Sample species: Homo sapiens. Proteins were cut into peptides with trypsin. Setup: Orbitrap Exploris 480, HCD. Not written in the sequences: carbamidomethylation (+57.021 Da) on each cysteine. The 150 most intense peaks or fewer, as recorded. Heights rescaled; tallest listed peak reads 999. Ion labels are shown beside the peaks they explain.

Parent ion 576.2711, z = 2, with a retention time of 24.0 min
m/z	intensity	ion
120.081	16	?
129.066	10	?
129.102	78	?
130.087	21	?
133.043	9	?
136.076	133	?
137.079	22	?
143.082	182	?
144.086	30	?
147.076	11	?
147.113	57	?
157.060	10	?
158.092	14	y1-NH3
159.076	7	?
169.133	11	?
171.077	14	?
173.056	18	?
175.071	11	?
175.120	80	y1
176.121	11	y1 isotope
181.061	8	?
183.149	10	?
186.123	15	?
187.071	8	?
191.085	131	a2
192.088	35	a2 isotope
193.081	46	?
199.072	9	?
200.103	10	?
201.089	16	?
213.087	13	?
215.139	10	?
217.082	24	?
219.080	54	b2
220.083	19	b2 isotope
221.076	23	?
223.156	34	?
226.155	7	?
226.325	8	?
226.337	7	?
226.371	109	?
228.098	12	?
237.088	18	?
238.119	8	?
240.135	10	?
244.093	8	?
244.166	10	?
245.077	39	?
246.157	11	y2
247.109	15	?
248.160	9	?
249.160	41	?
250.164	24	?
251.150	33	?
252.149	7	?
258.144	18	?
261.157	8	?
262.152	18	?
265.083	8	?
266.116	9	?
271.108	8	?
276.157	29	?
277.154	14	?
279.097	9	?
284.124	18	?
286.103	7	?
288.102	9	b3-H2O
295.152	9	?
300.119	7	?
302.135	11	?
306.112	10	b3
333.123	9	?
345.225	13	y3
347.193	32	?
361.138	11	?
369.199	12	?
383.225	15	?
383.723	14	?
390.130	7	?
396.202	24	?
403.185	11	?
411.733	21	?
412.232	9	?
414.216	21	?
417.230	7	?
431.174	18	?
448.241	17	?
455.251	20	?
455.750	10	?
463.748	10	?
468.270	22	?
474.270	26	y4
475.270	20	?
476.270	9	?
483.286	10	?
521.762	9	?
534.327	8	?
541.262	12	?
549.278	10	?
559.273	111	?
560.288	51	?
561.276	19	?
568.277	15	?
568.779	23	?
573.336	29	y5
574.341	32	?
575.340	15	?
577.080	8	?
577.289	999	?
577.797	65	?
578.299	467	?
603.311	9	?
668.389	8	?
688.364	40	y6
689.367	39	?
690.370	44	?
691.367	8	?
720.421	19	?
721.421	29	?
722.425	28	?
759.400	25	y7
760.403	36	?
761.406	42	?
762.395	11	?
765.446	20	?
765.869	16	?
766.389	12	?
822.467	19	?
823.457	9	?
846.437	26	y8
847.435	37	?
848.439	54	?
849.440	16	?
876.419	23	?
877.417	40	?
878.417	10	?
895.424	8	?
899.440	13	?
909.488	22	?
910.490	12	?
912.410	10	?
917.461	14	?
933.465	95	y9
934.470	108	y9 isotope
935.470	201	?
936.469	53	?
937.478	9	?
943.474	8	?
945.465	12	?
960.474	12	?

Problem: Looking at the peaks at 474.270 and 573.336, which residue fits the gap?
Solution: Peak-to-peak difference 99.066; matches valine (V), residue mass 99.068.

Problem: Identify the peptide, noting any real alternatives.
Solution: SMSSADVEVAR, probability 99%

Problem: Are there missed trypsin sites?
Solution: Zero.

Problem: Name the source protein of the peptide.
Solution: Isoform 5 of BAR/IMD domain-containing adapter protein 2 (BAIAP2, Q9UQB8-5), residues 509 to 519.